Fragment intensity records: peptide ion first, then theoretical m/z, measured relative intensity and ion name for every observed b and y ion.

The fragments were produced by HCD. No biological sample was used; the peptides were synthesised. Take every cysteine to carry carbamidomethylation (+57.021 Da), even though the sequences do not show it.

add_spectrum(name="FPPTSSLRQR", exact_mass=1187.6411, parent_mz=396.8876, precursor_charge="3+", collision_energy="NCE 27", productMz=[175.119, 245.128, 424.241, 472.767, 521.294], RelativeIntensity=[2, 3, 4, 100, 11], assignment=["y1", "b2", "y7^2+", "y8^2+", "y9^2+"])

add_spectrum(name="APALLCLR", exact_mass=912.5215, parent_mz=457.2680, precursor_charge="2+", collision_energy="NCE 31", productMz=[169.097, 175.119, 240.134, 288.203, 353.218, 421.749, 448.234, 561.318, 674.402, 745.439, 842.492], RelativeIntensity=[45, 6, 17, 3, 4, 54, 23, 57, 64, 100, 11], assignment=["b2", "y1", "b3", "y2", "b4", "y7^2+", "y3", "y4", "y5", "y6", "y7"])

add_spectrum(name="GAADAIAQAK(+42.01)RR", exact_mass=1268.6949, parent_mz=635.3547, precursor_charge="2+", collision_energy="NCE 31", productMz=[129.066, 175.119, 200.103, 315.130, 386.167, 386.233, 442.775, 478.293, 499.251, 535.807, 570.288, 571.325, 572.363, 606.844, 698.347, 700.421, 769.384, 771.458, 884.542, 1095.591], RelativeIntensity=[5, 13, 4, 9, 16, 3, 2, 100, 6, 6, 3, 5, 2, 2, 1, 2, 1, 5, 2, 8], assignment=["b2", "y1", "b3", "b4", "b5", "y6^2+", "y7^2+", "y8^2+", "b6", "y9^2+", "b7", "y10^2+", "y4", "y11^2+", "b8", "y5", "b9", "y6", "y7", "b11"])